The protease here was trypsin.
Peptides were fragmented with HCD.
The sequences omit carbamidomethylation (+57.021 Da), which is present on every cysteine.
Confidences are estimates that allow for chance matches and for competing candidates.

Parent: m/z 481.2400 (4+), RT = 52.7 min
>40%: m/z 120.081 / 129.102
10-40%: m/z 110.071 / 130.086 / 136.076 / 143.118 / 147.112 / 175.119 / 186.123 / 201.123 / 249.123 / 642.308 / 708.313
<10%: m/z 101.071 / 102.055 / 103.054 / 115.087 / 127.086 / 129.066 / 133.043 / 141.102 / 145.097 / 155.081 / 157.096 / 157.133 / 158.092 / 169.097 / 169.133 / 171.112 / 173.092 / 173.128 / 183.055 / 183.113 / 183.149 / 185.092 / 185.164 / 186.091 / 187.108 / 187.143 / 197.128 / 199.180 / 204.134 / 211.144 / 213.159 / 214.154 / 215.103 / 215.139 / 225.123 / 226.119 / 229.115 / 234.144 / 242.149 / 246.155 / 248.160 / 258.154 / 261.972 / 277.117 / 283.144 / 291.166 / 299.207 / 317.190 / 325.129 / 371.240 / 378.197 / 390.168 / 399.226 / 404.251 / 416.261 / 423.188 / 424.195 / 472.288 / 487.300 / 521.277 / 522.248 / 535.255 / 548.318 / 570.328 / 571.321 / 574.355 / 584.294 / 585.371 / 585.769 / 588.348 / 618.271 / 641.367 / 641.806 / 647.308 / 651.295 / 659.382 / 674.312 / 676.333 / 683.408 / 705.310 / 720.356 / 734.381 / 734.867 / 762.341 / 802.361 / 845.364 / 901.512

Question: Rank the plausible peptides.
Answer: FELGKLM[+15.9949]ELHGEGSSSGK 0.99

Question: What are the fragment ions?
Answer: 102.06 immonium E; 110.07 immonium H; 120.08 immonium F; 129.10 y1-H2O; 130.09 y1-NH3; 147.11 y1; 186.12 y2-H2O; 187.11 y2-NH3; 204.13 y2; 249.12 a2; 277.12 b2; 291.17 y3; 299.21 internal-LGK; 378.20 y4; 390.17 internal-LM[+15.9949]E; 423.19 y9^2; 522.25 y6; 651.30 y7; 674.31 y13^2; 708.31 y8; 720.36 b13-H2O^2; 845.36 y9